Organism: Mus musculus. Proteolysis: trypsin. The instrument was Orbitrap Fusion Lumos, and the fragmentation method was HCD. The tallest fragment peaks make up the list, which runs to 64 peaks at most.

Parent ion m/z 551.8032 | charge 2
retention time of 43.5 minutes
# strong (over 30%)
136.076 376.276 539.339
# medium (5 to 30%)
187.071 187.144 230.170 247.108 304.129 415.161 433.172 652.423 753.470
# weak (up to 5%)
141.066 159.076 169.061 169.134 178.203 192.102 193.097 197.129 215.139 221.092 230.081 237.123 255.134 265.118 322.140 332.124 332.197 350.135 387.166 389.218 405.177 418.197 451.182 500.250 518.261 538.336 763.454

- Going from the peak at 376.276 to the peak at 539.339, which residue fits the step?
  Observed 163.063, residue mass 163.063, matched to tyrosine (Y).

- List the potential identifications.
  1. EGYTIYK(+229.16): 0.98

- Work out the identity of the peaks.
  136.076 imm(Y)
159.076 a2
169.061 b2-H2O
187.071 b2
187.144 TI-CO internal
193.097 GY-CO internal
197.129 TI-H2O internal
215.139 TI internal
221.092 GY internal
230.170 tag ion
237.123 YT-CO internal
247.108 YT-H2O internal
265.118 YT internal
322.140 a3
332.124 b3-H2O
350.135 b3
376.276 y1
433.172 b4-H2O
451.182 b4
539.339 y2
652.423 y3
753.470 y4

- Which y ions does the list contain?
  y1, y2, y3 and y4.